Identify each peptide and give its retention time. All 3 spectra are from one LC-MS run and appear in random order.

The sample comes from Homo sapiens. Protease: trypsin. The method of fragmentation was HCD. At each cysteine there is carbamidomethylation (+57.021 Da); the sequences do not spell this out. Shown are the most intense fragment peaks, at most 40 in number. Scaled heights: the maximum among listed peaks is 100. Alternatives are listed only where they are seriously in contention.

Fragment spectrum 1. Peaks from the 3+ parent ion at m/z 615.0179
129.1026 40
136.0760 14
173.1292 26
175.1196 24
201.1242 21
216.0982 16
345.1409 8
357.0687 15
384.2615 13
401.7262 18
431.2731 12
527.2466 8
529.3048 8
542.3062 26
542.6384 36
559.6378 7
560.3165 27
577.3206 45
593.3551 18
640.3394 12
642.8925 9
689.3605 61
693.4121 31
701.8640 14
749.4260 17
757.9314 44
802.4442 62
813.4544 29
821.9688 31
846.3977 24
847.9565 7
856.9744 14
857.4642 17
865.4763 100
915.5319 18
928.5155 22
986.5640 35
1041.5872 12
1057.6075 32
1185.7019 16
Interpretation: ISQETVKAAIIEEQKR 99%
Ion assignments:
129.1026 40 ?
136.0760 14 ?
173.1292 26 a2
175.1196 24 y1
201.1242 21 b2
216.0982 16 internal-SQ
345.1409 8 internal-SQE
357.0687 15 ?
384.2615 13 internal-KAAI
401.7262 18 y6^2+
431.2731 12 y3
527.2466 8 ?
529.3048 8 y9^2+
542.3062 26 y4-18
542.6384 36 ?
559.6378 7 ?
560.3165 27 y4
577.3206 45 y15^3+
593.3551 18 y10^2+
640.3394 12 b6-18
642.8925 9 y11^2+
689.3605 61 y5
693.4121 31 y12^2+
701.8640 14 ?
749.4260 17 y13-17^2+
757.9314 44 y13^2+
802.4442 62 y6
813.4544 29 y14-17^2+
821.9688 31 y14^2+
846.3977 24 ?
847.9565 7 ?
856.9744 14 y15-17^2+
857.4642 17 b8
865.4763 100 y15^2+
915.5319 18 y7
928.5155 22 b9
986.5640 35 y8
1041.5872 12 b10
1057.6075 32 y9
1185.7019 16 y10
Recorded at 35.9 min

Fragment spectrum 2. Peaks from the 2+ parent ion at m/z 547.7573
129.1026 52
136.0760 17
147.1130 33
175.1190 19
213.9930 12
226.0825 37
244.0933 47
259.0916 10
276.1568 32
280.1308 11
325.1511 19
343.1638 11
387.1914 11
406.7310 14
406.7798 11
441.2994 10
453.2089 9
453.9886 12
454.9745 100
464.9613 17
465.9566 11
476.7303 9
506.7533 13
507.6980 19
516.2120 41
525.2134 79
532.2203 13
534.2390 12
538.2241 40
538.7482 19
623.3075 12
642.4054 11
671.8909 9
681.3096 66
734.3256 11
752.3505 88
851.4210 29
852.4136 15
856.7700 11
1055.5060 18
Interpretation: ENVAFEQ[Deamidated]EK 99%
Ion assignments:
129.1026 52 y1-18
136.0760 17 ?
147.1130 33 y1
175.1190 19 ?
213.9930 12 ?
226.0825 37 b2-18
244.0933 47 b2
259.0916 10 internal-EQ[Deamidated]
276.1568 32 y2
280.1308 11 ?
325.1511 19 b3-18
343.1638 11 b3
387.1914 11 y3-18
406.7310 14 ?
406.7798 11 ?
441.2994 10 ?
453.2089 9 ?
453.9886 12 ?
454.9745 100 ?
464.9613 17 ?
465.9566 11 ?
476.7303 9 ?
506.7533 13 ?
507.6980 19 ?
516.2120 41 ?
525.2134 79 ?
532.2203 13 ?
534.2390 12 y4
538.2241 40 ?
538.7482 19 prec-18^2+
623.3075 12 ?
642.4054 11 ?
671.8909 9 ?
681.3096 66 y5
734.3256 11 ?
752.3505 88 y6
851.4210 29 y7
852.4136 15 ?
856.7700 11 ?
1055.5060 18 ?
Recorded at 27.4 min

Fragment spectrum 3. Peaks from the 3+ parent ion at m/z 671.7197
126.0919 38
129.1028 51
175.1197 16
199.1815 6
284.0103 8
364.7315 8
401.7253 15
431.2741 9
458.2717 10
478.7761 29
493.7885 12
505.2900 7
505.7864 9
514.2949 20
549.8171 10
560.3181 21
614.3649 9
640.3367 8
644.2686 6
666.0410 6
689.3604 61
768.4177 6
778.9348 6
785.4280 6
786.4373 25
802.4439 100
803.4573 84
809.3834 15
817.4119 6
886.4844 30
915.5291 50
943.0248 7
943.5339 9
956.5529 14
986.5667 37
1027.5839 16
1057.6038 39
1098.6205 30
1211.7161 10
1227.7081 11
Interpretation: KISQETVK[Acetyl]AAIIEEQKR 99%
Ion assignments:
126.0919 38 immonium K(ac)-17
129.1028 51 ?
175.1197 16 y1
199.1815 6 ?
284.0103 8 ?
364.7315 8 ?
401.7253 15 y6^2+
431.2741 9 y3
458.2717 10 y7^2+
478.7761 29 b8^2+
493.7885 12 y8^2+
505.2900 7 b9-18^2+
505.7864 9 b9-17^2+
514.2949 20 b9^2+
549.8171 10 b10^2+
560.3181 21 y4
614.3649 9 y10^2+
640.3367 8 ?
644.2686 6 ?
666.0410 6 prec-17^3+
689.3604 61 y5
768.4177 6 ?
778.9348 6 y13^2+
785.4280 6 ?
786.4373 25 b7
802.4439 100 y6
803.4573 84 ?
809.3834 15 ?
817.4119 6 ?
886.4844 30 y15^2+
915.5291 50 y7
943.0248 7 y16^2+
943.5339 9 y16^2+ iso1
956.5529 14 b8
986.5667 37 y8
1027.5839 16 b9
1057.6038 39 y9
1098.6205 30 b10
1211.7161 10 b11
1227.7081 11 y10
Recorded at 41.1 min